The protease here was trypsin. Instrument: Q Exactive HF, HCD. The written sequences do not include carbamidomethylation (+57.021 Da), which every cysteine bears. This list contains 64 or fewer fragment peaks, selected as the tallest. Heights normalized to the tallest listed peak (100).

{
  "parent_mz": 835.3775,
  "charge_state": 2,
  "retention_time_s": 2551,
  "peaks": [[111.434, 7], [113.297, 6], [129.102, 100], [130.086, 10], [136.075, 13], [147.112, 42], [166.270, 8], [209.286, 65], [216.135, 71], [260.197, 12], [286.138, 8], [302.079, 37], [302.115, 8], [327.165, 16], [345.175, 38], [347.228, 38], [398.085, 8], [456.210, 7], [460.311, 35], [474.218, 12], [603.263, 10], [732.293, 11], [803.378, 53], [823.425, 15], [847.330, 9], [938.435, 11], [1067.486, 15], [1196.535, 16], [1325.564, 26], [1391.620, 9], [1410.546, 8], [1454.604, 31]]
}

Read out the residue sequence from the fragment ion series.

The neutral mass is 1668.740 Da for the 2+ precursor at m/z 835.3775.

y series read C-terminus first; origin at water plus a proton (19.018):
y1 147.112: +128.094 = K
y2 260.197: +113.085 = L/I
y3 347.228: +87.031 = S
y4 460.311: +113.083 = L/I
y ion 823.425: +363.114 = a gap of unknown composition
y ion 938.435: +115.010 = D
y ion 1067.486: +129.051 = E
y ion 1196.535: +129.049 = E
y ion 1325.564: +129.029 = E
y ion 1454.604: +129.040 = E
Difference between MH+ and the last y ion: 215.14 = a mass that would fit K + S

b ions read from the N-terminal end; the starting point is a proton (1.007):
b2 216.135: +215.128 = a mass that would fit K + S
b3 345.175: +129.040 = E
b4 474.218: +129.043 = E
b5 603.263: +129.045 = E
b6 732.293: +129.030 = E
b7 847.330: +115.037 = D
b ion 1410.546: +563.216 = a gap of unknown composition
What remains between the final b ion and the whole peptide (MH+, less water)? 241.19 = a mass that would fit K + L/I

Sequence with mass gaps: [215.128]EEEED[363.114]LSLK. I and L are not distinguished.

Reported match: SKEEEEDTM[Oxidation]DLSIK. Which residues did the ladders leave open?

- SK: calculated 215.127, observed 215.128
- TM[Oxidation]D: calculated 363.110, observed 363.114
Peptide mass: 1668.740 Da (calculated).

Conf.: almost certain, 99%
Fragment assignments:
y1-H2O 129.10
y1-NH3 130.09
y1 147.11
b2 216.14
y2 260.20
b3-H2O 327.17
b3 345.18
y3 347.23
b4-H2O 456.21
y4 460.31
b4 474.22
b5 603.26
b6 732.29
precursor-CH4SO^2+ 803.38
y7 823.43
b7 847.33
y8 938.44
y9 1067.49
y10 1196.54
y11 1325.56
b12 1410.55
y12 1454.60